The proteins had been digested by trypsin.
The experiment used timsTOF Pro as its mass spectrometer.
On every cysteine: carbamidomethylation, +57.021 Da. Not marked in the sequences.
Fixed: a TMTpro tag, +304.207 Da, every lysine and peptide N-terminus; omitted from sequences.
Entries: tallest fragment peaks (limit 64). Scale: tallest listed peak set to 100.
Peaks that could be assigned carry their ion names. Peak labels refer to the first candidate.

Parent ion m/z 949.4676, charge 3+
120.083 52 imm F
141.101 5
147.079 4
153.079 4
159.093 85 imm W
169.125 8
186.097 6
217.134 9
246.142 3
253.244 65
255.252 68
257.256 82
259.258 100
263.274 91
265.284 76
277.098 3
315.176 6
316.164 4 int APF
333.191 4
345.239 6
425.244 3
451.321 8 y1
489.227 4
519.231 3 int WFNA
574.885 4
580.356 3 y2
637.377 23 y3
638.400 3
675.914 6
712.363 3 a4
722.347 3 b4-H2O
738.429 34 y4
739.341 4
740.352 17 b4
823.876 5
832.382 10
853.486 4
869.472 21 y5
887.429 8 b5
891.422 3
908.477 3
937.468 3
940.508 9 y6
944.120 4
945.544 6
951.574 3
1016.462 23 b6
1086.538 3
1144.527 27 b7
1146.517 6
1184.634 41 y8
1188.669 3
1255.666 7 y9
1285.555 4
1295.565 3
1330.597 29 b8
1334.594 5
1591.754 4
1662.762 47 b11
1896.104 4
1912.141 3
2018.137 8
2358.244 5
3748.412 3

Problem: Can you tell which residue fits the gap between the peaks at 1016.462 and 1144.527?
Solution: Taking the difference yields 128.065, in agreement with glutamine (Q), residue mass 128.059.

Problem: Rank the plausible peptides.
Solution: {"SCSTFEQWFNAPFAMTGEK": "confident"}

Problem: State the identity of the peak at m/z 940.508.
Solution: It is y6 at m/z 940.508: the last 6 residues (AMTGEK), charge 1+.

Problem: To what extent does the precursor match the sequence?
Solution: The expected m/z is 949.4640, making the error +3.8 ppm.

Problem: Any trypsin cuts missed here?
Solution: None were missed.

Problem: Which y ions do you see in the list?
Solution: y1, y2, y3, y4, y5, y6, y8 and y9.